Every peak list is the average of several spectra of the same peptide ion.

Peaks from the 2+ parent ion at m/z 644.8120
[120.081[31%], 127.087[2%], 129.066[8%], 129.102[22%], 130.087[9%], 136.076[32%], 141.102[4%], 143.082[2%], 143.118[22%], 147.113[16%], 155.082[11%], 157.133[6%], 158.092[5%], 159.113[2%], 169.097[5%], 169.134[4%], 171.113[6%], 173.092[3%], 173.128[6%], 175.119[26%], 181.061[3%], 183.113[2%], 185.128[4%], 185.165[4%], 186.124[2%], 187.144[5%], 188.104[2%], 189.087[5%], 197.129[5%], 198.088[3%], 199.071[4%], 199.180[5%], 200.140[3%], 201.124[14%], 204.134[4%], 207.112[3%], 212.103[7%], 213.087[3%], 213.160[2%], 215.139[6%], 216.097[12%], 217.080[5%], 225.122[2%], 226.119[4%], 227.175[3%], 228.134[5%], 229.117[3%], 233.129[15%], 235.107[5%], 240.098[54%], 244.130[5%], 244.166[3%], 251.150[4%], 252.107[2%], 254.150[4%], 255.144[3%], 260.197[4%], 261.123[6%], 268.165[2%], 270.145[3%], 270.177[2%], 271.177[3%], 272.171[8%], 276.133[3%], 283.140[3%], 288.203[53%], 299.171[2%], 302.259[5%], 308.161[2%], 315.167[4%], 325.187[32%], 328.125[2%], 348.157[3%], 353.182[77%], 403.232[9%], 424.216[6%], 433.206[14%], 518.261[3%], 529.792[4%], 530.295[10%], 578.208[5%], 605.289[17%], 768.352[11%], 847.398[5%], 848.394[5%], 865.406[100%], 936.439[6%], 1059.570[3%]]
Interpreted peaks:
y1	175.119
y2	288.203
y3	403.232
y4	518.261
y5	605.289
y6	768.352
y7	865.406
y7²⁺	433.206
y8	936.439
b2	240.098
b3	353.182
b4	424.216
y1-NH3	158.092
y2-NH3	271.177
y7-H2O	847.398
a2	212.103
a3	325.187
internal-AP-CO	141.102
internal-LA-CO	157.133
internal-AP	169.097
internal-LA	185.128
internal-DL-CO	201.124
internal-DL	229.117
internal-PY-CO	233.129
internal-PY	261.123
internal-PYS	348.157
internal-PYSDD	578.208
imm(Y)	136.076
Top candidate: Q(-17.03)QLAPYSDDLR
Estimated probability: 0.99
Mods: cyclisation to pyroglutamate on Q1
Elemental formula: C56H85N15O20
Matched intensity: 62%
Backbone bonds with an ion: 9 of 10

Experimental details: The sample is from Escherichia coli. Note that fragmentation was by HCD.